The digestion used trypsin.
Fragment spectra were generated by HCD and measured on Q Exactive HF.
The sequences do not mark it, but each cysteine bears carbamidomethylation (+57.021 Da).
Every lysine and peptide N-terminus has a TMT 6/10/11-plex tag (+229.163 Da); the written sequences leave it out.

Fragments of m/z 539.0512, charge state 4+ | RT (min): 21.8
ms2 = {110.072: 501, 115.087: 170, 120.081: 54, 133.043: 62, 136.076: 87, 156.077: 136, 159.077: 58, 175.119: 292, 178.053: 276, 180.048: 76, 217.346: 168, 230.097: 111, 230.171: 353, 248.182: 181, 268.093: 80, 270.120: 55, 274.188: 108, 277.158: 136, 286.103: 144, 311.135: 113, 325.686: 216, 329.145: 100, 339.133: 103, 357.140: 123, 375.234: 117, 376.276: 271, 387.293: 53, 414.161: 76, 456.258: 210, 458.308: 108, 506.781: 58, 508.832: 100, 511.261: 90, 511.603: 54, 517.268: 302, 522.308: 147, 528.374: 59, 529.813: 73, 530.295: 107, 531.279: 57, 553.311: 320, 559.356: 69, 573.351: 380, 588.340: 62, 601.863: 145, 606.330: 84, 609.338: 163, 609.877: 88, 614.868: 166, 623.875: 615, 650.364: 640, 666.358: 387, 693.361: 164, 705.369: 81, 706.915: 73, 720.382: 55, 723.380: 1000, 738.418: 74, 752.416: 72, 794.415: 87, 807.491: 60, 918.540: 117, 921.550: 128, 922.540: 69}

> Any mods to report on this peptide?
No, there is none to report.

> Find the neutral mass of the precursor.
2152.176 Da = 4 × (m/z − 1.00728).

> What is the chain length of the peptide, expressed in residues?
The peptide is 15 residues long.

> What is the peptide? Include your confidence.
KTQVTETPCPPPSPR, probability 0.99

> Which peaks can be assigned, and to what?
133.043 [immonium C(cam)], 175.119 [y1], 230.171 [tag ion], 277.158 [y5++], 325.686 [y6++], 456.258 [y4], 458.308 [b4++], 508.832 [b5++], 553.311 [y5], 573.351 [b6++], 614.868 [b7-H2O++], 623.875 [b7++], 650.364 [y6], 752.416 [b9++]